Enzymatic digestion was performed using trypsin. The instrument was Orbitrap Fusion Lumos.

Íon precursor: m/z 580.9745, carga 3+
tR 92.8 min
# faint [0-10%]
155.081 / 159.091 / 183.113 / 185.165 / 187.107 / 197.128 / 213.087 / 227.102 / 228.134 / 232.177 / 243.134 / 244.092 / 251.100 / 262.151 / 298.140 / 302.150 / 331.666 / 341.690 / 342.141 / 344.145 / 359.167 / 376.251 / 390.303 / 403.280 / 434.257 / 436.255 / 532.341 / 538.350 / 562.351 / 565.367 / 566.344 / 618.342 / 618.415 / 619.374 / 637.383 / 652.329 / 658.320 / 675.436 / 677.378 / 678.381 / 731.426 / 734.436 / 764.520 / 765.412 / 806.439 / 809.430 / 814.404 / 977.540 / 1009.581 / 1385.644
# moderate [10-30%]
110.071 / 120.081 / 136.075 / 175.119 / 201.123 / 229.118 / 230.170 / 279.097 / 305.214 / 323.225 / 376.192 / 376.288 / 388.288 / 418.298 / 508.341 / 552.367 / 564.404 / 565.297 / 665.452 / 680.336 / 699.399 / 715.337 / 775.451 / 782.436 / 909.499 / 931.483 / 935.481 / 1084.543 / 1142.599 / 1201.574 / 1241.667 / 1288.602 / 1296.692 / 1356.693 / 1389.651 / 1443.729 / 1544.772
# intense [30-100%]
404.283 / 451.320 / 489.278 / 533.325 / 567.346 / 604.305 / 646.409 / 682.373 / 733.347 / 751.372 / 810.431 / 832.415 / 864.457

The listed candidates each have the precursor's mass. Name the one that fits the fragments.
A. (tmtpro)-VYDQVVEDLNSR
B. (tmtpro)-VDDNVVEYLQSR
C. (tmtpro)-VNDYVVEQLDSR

A
Matched b and y ions per candidate: 13 for A, 3 for B and 3 for C.

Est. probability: 99%
Assignments:
175.119	y1
262.151	y2
376.192	y3
489.278	y4
604.305	y5
733.347	y6
832.415	y7
931.483	y8
404.283	b1
567.346	b2
682.373	b3
810.431	b4
909.499	b5
359.167	y3-17
715.337	y6-18
814.404	y7-18
376.288	a1
782.436	a4
344.145	int. VED
136.075	imm(Y)
305.214	intact tag